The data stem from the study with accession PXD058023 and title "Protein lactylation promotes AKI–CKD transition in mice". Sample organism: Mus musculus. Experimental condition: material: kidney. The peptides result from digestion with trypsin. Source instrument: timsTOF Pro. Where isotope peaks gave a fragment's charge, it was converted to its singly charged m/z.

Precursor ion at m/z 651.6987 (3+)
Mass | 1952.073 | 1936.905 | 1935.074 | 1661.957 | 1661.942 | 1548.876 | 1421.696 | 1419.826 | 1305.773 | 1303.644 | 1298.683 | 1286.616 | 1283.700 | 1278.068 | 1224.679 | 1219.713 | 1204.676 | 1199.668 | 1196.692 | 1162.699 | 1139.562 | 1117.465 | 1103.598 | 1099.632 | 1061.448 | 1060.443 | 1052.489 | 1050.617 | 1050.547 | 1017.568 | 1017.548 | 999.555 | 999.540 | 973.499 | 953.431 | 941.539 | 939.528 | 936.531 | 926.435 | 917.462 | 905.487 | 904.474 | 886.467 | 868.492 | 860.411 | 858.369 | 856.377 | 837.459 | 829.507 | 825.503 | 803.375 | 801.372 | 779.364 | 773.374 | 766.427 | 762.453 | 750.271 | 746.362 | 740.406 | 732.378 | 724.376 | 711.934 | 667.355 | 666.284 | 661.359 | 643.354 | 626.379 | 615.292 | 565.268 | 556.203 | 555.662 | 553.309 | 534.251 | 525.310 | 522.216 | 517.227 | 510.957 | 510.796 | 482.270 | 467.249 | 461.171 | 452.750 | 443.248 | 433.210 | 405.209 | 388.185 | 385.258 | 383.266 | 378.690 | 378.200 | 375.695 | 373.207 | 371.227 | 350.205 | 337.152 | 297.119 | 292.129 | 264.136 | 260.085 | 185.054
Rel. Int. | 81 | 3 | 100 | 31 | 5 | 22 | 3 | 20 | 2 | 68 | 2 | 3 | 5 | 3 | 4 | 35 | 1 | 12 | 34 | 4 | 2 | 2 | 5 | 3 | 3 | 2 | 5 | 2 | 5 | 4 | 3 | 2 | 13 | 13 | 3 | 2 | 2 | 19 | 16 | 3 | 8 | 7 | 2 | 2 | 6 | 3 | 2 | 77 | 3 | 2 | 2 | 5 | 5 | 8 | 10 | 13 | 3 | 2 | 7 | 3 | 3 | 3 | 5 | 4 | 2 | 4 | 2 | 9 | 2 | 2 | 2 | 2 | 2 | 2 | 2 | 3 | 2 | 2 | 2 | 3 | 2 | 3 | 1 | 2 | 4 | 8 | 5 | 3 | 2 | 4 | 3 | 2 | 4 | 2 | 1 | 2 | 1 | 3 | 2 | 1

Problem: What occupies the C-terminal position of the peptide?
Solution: R = arginine.

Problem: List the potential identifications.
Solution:
* QYLEK[Lactyl]GLLVPDHVITR (confidence 0.90)

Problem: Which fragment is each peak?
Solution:
| m/z | ion |
|---|---|
| 740.41 | y6 |
| 837.46 | y7 |
| 936.53 | y8 |
| 525.31 | y9^2+ |
| 1162.70 | y10 |
| 1219.71 | y11 |
| 1419.83 | y12 |
| 1548.88 | y13 |
| 1661.96 | y14 |
| 292.13 | b2 |
| 405.21 | b3 |
| 534.25 | b4 |
| 904.47 | b7 |
| 452.75 | b7^2+ |
| 1017.57 | b8 |
| 766.43 | y13-NH3^2+ |
| 388.19 | b3-NH3 |
| 517.23 | b4-NH3 |
| 773.37 | b6-H2O |
| 886.47 | b7-H2O |
| 999.56 | b8-H2O |
| 724.38 | b12-H2O^2+ |
| 264.14 | a2 |
| 371.23 | int(K[Lactyl]GL) |
| 383.27 | int(GLLV) |
| 443.25 | int(LEK[Lactyl]) |

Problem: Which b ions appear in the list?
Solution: b2, b3, b4, b7 and b8.

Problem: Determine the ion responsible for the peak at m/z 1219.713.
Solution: The peak at m/z 1219.713 is assigned to y11, which represents the last 11 residues (GLLVPDHVITR), charge 1+.

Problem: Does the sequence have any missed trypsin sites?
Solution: None present.

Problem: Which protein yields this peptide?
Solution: Adenylate kinase 4, mitochondrial (Ak4, Q9WUR9), residues 56 to 71.